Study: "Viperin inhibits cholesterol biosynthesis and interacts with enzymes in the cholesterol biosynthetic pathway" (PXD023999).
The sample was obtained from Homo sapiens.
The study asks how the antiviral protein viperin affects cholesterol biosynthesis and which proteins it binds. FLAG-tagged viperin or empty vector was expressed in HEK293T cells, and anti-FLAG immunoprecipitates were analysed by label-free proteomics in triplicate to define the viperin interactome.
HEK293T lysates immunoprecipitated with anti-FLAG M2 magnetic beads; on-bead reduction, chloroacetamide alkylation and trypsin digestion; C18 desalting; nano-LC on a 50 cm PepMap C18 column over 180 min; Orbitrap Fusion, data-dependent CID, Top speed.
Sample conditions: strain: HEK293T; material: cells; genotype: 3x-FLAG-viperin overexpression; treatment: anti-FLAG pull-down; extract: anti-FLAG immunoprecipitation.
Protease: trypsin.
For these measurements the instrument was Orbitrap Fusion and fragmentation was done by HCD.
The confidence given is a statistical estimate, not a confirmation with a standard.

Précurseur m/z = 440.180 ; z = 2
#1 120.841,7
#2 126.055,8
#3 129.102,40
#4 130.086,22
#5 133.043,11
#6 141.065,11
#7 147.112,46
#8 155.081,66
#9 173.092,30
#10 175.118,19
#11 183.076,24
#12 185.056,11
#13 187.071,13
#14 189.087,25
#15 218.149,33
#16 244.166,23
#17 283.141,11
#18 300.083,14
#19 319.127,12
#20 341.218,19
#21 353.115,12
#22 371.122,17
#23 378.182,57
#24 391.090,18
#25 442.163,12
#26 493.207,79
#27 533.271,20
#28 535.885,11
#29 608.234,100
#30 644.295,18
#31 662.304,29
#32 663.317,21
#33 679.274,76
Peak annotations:
- y(1) +K, 147.112
- y(2) +A, 218.149
- y(3) +C(cam), 378.182
- y(4) +D, 493.207
- y(5) +D, 608.234
- y(6) +A, 679.274
- y(1)-H2O, 129.102
- y(1)-NH3, 130.086
- b(2)-H2O, 183.076
- a(2), 173.092
- int(AD), 187.071
- int(DDC(cam)), 391.090
- C(cam) immonium, 133.043
ID: EAADDC(cam)AK (prob. 99%)
Formula: C33H54N10O16S; Calculated mass: 878.3440 Da; Explained intensity: 60%; Cleavages seen: 6 of 7; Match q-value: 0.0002; Protein: Stalled ribosome sensor GCN1 (GCN1, Q92616); Location: 1477-1484; Order not shown by the fragments: E1-A2